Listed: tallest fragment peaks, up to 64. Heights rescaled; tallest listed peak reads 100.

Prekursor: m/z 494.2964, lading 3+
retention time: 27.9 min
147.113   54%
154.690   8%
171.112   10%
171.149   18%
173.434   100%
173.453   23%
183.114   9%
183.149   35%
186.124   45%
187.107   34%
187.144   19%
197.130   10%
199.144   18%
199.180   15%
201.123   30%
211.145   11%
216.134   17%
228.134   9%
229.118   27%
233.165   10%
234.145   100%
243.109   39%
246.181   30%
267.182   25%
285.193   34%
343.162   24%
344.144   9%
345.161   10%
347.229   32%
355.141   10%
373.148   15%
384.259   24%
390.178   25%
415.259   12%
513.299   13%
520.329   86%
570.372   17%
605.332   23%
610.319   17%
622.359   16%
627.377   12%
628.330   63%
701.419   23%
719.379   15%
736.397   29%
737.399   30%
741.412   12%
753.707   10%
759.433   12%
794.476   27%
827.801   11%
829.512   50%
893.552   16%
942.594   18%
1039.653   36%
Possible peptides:
- GGLDVPIKNEVLVK (almost certain, 99%)
Molecular formula: C67H117N17O20; Mass error: +0.9 ppm; From protein: Tetratricopeptide repeat protein (CD630_07140, Q189R1); Location: 37-50; Protein's organism: Clostridioides difficile
Assignments: 147.113 is y1; 246.181 is y2; 701.419 is y6; 829.512 is y7; 415.259 is y7(2+); 942.594 is y8; 1039.653 is y9; 520.329 is y9(2+); 627.377 is y11(2+); 228.134 is b3; 343.162 is b4
Likely co-fragmented peptide: GKVVEDINQFISK [z=3] - 186.124 is b2; 234.145 is y2; 285.193 is b3; 347.229 is y3; 384.259 is b4; 513.299 is b5; 622.359 is y5; 628.330 is b6; 736.397 is y6; 741.412 is b7

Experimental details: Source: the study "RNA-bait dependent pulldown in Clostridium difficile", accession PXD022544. Species: Clostridioides difficile 630. Recorded for this sample: strain: 630; material: cell lysate; extract: RNA-bait pull-down eluate (streptavidin beads). Digestion enzyme: trypsin. Acquisition: HCD on Orbitrap Fusion.